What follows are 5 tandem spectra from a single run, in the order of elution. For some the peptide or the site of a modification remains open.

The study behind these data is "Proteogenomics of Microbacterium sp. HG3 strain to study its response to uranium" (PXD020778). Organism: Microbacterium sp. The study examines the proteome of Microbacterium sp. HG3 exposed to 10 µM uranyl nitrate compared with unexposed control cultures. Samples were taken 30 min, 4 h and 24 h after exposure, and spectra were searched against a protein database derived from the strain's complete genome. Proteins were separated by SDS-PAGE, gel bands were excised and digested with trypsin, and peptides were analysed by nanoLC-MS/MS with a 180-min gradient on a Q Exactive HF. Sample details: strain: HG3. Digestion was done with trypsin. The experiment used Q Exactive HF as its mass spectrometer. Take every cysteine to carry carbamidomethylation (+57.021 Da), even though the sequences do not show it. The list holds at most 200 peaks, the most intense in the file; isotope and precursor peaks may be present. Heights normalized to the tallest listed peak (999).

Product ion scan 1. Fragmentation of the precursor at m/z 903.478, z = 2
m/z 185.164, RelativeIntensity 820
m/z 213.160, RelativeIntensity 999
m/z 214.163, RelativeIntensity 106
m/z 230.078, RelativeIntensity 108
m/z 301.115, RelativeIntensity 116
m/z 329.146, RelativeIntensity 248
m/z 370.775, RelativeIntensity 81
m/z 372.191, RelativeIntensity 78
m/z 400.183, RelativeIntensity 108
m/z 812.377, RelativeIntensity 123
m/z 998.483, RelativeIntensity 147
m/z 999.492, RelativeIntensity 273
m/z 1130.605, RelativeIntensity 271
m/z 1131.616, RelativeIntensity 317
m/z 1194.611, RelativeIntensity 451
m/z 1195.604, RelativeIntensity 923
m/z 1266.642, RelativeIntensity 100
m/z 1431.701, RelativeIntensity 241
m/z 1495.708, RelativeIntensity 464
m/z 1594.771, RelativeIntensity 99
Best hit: VLVGGNAPVSVQSM[Oxidation]TTTK with an M+1 precursor [40%]; else VLVGGDAPVSVQSM[Oxidation]TTTK [20%]
Different peptides fit this precursor.
Assignments (top candidate): 812.38: y7, 998.48: y9, 1194.61: y11, 213.16: b2, 1130.61: y11-CH4SO, 185.16: a2, 214.16: b2 13C, 999.49: y9 13C, 1131.62: y11-CH4SO 13C

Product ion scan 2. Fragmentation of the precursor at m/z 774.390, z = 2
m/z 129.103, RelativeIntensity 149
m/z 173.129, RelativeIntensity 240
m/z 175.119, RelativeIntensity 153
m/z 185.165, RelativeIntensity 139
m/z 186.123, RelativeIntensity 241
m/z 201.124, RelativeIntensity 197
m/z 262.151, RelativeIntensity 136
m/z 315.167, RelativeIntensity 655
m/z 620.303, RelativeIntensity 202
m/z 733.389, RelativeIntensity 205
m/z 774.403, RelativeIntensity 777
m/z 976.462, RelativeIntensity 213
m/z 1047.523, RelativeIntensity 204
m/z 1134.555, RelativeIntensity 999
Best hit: SLNVSAENLSAAESR [99%]
PTMs: none
Residues whose order the peaks leave open: S1-L2, E7-N8, S10-E13
Assignments: 175.12: y1, 262.15: y2, 620.30: y6, 733.39: y7, 976.46: y9, 1047.52: y10, 1134.56: y11, 201.12: b2, 315.17: b3, 173.13: a2

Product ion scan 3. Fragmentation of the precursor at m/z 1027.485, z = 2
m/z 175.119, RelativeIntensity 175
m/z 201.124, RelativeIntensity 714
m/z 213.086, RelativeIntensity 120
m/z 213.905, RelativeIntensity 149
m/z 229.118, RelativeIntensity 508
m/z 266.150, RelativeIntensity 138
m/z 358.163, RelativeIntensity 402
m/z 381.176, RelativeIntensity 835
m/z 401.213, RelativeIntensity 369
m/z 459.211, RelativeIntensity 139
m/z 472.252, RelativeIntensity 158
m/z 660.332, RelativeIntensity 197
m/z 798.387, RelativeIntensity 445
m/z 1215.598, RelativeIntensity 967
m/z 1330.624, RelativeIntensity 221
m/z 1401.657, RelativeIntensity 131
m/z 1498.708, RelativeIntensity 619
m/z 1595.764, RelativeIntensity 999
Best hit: DIETPPAN[Deamidated]GEQLQSTAPER [99%]
PTMs: deamidation on N8
Residues whose order the peaks leave open: D1-I2, G9-Q13, S14-T15, P17-E18
Assignments: 175.12: y1, 401.21: y3, 472.25: y4, 660.33: y6, 1215.60: y11, 1330.62: y12, 1401.66: y13, 1498.71: y14, 1595.76: y15, 798.39: y15^2, 229.12: b2, 358.16: b3, 459.21: b4, 201.12: a2, 266.15: int PPA, 381.18: int PPAN[Deamidated]

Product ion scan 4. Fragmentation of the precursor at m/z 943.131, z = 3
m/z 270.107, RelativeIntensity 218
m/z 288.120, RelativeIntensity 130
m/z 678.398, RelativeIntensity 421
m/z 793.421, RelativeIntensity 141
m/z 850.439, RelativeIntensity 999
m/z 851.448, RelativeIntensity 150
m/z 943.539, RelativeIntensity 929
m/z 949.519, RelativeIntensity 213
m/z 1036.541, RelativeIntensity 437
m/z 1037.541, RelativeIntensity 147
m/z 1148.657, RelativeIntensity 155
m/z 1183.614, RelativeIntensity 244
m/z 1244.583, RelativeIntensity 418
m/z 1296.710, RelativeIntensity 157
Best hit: LIDTHYSEEGVGETLFSVGN[Deamidated]GYLGLR [90%]
PTMs: deamidation on N20
Residues whose order the peaks leave open: L1-V11, G12-T14, G21-R26
Assignments: 678.40: y6, 793.42: y7, 850.44: y8, 949.52: y9, 1036.54: y10, 1183.61: y11, 1296.71: y12, 1244.58: b11, 270.11: int GET-H2O, 288.12: int GET, 851.45: y8 13C, 1037.54: y10 13C

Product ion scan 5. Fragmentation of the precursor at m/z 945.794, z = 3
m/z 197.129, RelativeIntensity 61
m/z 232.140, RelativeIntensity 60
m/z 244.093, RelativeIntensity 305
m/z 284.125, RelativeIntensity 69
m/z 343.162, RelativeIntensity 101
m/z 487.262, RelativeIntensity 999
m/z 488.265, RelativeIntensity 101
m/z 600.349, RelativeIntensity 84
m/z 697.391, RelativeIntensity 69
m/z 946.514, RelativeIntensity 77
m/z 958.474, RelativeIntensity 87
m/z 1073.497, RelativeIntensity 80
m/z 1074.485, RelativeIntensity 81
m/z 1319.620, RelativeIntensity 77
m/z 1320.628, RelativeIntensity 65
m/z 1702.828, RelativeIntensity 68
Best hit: DQVVAALAADYPDAVFVDQDEIPGTGR with an M+3 precursor [45%]; else DQVVAALAADYPDAVFVDQ[Deamidated]DEIPGTGR with an M+2 precursor [15%]
Deamidation and a 13C precursor both add about 1 Da.
Assignments (top candidate): 232.14: y2, 487.26: y5, 600.35: y6, 244.09: b2, 343.16: b3, 697.39: b7, 284.13: int PDA, 488.27: y5 13C